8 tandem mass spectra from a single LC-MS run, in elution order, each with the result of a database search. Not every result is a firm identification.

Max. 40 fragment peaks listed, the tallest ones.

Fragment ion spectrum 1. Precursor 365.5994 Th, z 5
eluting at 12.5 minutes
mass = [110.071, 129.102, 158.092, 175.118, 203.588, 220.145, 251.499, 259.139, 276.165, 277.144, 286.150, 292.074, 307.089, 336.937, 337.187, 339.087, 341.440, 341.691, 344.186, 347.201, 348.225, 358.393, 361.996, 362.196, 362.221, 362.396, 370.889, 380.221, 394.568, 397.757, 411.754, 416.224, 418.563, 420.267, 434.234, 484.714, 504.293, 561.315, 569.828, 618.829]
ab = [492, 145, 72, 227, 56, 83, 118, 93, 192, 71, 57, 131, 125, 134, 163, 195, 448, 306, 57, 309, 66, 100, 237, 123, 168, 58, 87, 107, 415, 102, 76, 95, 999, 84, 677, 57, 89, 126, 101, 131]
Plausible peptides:
- GRRTLRVQGNDHSATR, good, 90%
Share of listed intensity explained: 63%
Backbone bonds with an ion: 7 of 15
Peaks accounted for:
  110.071 H immonium
  158.092 y1-NH3
  175.118 y1
  259.139 y2-NH3
  276.165 y2
  277.144 y5-H2O 2+
  286.150 y5 2+
  347.201 y3
  361.996 parent-H2O 5+
  362.196 parent-NH3 5+
  362.221 b6-NH3 2+
  362.396 parent-NH3 5+ M+1
  380.221 b10 3+
  411.754 b7-NH3 2+
  416.224 y4-H2O
  418.563 b11 3+
  420.267 b7 2+
  434.234 y4
  484.714 y9-NH3 2+
  504.293 b9-NH3 2+
  561.315 b10-NH3 2+
  569.828 b10 2+
  618.829 b11-NH3 2+

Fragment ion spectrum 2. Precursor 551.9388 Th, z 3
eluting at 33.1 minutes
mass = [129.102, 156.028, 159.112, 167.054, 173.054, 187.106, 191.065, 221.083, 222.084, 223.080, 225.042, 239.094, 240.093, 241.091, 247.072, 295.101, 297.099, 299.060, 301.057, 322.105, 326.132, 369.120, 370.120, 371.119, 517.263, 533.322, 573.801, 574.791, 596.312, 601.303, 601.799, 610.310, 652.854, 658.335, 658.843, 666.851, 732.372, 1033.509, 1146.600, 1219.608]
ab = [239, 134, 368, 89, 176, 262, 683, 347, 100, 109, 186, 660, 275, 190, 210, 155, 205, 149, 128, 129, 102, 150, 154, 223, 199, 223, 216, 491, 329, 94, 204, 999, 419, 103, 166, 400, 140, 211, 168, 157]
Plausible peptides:
- SVNKYRGTAGNALMDG, good, 90%
Share of listed intensity explained: 46%
Backbone bonds with an ion: 5 of 15
Peaks accounted for:
  159.112 a2
  173.054 y2-H2O
  187.106 b2
  191.065 y2
  247.072 int. MD
  322.105 y3
  574.791 b11 2+
  601.303 b12-H2O 2+
  601.799 b12-NH3 2+
  610.310 b12 2+
  658.335 b13-NH3 2+
  658.843 b13-NH3 2+ M+1
  666.851 b13 2+
  732.372 b14 2+
  1219.608 b12

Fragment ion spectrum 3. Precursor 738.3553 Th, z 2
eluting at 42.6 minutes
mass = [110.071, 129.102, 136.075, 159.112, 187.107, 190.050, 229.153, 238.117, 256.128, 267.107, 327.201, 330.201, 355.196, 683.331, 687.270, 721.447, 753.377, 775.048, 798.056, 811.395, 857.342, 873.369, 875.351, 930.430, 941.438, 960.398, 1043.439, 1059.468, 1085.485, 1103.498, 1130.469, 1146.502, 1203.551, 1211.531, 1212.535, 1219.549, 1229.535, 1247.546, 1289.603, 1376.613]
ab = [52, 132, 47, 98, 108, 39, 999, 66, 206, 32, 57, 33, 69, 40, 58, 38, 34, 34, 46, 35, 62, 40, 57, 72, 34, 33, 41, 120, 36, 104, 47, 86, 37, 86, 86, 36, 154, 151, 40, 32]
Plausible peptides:
- VSSVYEQHESTPL, firm, 99%
Share of listed intensity explained: 71%
Backbone bonds with an ion: 9 of 12
Peaks accounted for:
  110.071 H immonium
  136.075 Y immonium
  159.112 a2
  187.107 b2
  229.153 y2
  256.128 b3-H2O
  267.107 int. HE
  330.201 y3
  355.196 b4-H2O
  683.331 y6
  811.395 y7
  930.430 b8
  1059.468 b9
  1085.485 y9-H2O
  1103.498 y9
  1146.502 b10
  1219.549 a11
  1229.535 b11-H2O
  1247.546 b11
  1289.603 y11
  1376.613 y12

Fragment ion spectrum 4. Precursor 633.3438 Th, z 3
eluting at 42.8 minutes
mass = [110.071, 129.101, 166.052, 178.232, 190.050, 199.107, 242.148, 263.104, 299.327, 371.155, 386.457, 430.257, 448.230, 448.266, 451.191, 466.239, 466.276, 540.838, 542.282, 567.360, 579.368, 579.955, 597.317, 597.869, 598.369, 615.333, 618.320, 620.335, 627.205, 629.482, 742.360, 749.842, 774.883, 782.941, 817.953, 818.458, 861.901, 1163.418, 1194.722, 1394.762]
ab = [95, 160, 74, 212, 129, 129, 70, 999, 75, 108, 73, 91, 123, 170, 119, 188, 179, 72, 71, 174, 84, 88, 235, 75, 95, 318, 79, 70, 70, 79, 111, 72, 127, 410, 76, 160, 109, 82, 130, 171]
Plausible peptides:
- LQGGAKRVIISAPSADAPM[+15.9949], good, 90%
Share of listed intensity explained: 38%
Backbone bonds with an ion: 5 of 18
Peaks accounted for:
  166.052 y1
  199.107 y2-CH4SO
  242.148 b2
  263.104 y2
  371.155 int. PSAD
  597.869 b12 2+
  598.369 b12 2+ M+1
  782.941 b16 2+
  818.458 b17 2+
  1194.722 b12

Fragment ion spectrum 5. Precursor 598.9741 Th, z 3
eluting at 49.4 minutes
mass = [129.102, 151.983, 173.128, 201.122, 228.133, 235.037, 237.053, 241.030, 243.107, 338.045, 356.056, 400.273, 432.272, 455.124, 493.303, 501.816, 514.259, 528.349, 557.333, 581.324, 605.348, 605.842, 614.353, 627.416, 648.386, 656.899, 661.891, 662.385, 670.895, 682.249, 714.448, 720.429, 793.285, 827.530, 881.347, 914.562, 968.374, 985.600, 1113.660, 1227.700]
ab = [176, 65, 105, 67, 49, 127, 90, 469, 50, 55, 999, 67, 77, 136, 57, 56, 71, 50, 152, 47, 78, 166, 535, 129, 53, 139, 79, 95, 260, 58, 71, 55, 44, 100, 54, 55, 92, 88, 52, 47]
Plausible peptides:
- LETRAKKSACSDMLLE, tentative, 60%
- none of these, tentative, 40%
Peaks accounted for:
  493.303 b9 2+
  827.530 b7
  914.562 b8
  985.600 b9

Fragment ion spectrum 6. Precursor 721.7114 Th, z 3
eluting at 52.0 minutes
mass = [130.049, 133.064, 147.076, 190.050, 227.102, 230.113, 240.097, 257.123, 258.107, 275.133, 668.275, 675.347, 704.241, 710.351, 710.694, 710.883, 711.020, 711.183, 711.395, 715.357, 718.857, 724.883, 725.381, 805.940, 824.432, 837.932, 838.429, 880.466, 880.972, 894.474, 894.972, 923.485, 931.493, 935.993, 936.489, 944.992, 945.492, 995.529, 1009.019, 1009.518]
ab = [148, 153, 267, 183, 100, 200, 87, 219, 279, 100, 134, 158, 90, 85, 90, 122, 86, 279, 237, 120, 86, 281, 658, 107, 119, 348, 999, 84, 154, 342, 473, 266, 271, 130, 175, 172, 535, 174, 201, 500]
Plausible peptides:
- TSRGSQQYRALTVPELTQQ, good, 90%
Share of listed intensity explained: 37%
Backbone bonds with an ion: 6 of 18
Peaks accounted for:
  130.049 y1-NH3
  147.076 y1
  257.123 y2-H2O
  258.107 y2-NH3
  275.133 y2
  675.347 b12 2+
  715.357 y6
  724.883 b13 2+
  837.932 b15 2+
  894.474 b16 2+
  894.972 b16 2+ M+1
  935.993 b17-H2O 2+
  936.489 b17-NH3 2+
  944.992 b17 2+
  1009.019 b18 2+

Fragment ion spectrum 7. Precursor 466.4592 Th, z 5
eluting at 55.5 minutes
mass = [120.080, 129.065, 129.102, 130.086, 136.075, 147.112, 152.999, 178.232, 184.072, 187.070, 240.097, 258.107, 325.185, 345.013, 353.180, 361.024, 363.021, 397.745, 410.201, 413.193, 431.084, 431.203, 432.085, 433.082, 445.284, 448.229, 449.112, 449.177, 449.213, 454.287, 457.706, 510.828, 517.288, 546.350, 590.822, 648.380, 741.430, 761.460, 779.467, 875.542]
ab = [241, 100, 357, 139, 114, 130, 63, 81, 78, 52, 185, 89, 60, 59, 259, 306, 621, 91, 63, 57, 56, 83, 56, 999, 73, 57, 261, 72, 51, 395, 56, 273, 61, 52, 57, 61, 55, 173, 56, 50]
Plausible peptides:
- EQLGEYKFQNALLVRYTKK, good, 90%
Share of listed intensity explained: 39%
Backbone bonds with an ion: 6 of 18
Peaks accounted for:
  120.080 F immonium
  129.102 y1-H2O
  130.086 y1-NH3
  136.075 Y immonium
  147.112 y1
  240.097 b2-H2O
  258.107 b2
  353.180 b3-H2O
  397.745 y6 2+
  410.201 b4-H2O
  454.287 y7 2+
  510.828 y8 2+
  546.350 y9 2+

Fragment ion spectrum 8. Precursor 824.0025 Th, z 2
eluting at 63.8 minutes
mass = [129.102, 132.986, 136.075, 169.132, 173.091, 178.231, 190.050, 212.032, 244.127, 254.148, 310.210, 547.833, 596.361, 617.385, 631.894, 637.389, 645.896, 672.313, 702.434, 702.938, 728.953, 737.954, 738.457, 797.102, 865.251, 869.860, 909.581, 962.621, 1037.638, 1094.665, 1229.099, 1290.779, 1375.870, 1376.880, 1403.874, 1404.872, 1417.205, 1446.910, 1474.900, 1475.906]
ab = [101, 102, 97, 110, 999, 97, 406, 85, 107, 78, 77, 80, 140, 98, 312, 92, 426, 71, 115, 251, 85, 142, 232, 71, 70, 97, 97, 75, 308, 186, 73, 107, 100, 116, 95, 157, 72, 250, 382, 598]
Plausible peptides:
- RKPSLLTLQGPVLAPG, good, 90%
Share of listed intensity explained: 68%
Backbone bonds with an ion: 7 of 15
Peaks accounted for:
  173.091 y2
  244.127 y3
  254.148 int. GPV
  310.210 int. PVL
  547.833 b10 2+
  596.361 b11 2+
  645.896 b12 2+
  702.434 b13 2+
  728.953 b14-H2O 2+
  737.954 b14 2+
  738.457 b14 2+ M+1
  909.581 b8
  1037.638 b9
  1094.665 b10
  1290.779 b12
  1375.870 a13
  1376.880 a13 M+1
  1403.874 b13
  1404.872 b13 M+1
  1446.910 a14
  1474.900 b14
  1475.906 b14 M+1

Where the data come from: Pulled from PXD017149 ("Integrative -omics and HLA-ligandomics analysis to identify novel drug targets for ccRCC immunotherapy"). The biological source of the sample is Homo sapiens. Sample details: material: tumor tissue; clinical group: clear cell renal cell carcinoma; extract: HLA class II peptides (Tü39 and L243 immunoprecipitation). The peptides went into the measurement without being digested by a protease. The instrument was LTQ Orbitrap, and the fragmentation method was HCD.